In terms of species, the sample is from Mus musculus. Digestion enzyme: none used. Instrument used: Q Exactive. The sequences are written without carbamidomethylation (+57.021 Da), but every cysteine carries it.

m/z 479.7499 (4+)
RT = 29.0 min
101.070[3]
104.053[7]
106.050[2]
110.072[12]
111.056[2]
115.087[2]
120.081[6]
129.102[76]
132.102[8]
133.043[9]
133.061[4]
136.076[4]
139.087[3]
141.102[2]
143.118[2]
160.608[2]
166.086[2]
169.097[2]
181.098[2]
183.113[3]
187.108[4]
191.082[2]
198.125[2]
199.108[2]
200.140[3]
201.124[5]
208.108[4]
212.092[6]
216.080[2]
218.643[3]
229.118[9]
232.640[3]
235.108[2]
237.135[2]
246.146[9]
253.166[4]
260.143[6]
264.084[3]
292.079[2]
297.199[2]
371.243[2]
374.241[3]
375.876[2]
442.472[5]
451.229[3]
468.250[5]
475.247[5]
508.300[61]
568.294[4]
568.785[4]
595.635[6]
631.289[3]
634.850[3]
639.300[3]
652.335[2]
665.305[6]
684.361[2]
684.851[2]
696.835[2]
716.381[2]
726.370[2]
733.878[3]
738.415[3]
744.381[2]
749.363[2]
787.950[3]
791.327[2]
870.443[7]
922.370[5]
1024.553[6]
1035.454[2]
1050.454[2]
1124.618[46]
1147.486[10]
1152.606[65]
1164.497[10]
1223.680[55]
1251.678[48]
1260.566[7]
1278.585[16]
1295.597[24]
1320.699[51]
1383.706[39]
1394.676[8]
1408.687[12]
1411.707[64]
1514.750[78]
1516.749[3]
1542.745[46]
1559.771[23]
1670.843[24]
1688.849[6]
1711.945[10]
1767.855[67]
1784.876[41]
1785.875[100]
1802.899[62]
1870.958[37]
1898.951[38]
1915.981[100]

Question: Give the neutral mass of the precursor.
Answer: 1914.970 Da, obtained as 4 × (m/z − 1.00728).

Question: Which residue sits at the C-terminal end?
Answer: Leucine or isoleucine (L/I)

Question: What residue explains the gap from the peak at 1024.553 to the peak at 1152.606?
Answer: Measured gap 128.053 versus residue mass 128.059: a match to glutamine (Q).

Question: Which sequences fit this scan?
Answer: IRTHISRCQVCMKNL, probability 99%

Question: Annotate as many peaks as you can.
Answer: 101.070 = imm. Q; 104.053 = imm. M; 110.072 = imm. H; 132.102 = y1; 133.043 = imm. C(cam); 183.113 = internal-IS-18; 201.124 = internal-IS; 229.118 = y2-17; 246.146 = y2; 253.166 = b2-17; 260.143 = internal-MK; 264.084 = internal-CM-28; 292.079 = internal-CM; 371.243 = b3; 374.241 = y3; 475.247 = parent-18^4; 508.300 = b4; 568.294 = b9-17^2; 595.635 = b14^3; 639.300 = y10-18^2; 665.305 = y5; 1024.553 = b8; 1035.454 = y8-17; 1124.618 = a9; 1152.606 = b9; 1223.680 = a10; 1251.678 = b10; 1278.585 = y10-17; 1295.597 = y10; 1383.706 = a11; 1394.676 = b11-17; 1408.687 = y11; 1411.707 = b11; 1514.750 = a12; 1542.745 = b12; 1670.843 = b13; 1767.855 = b14-17; 1784.876 = b14; 1785.875 = y14-17; 1802.899 = y14; 1915.981 = parent

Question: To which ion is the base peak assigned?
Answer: The peak at m/z 1785.875 comes from y14-17, that is, the last 14 residues (RTHISRCQVCMKNL), charge 1+ after loss of ammonia.

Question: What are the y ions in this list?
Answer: y1, y2, y3, y5, y10, y11 and y14.

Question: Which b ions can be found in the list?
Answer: b3, b4, b8, b9, b10, b11, b12, b13 and b14.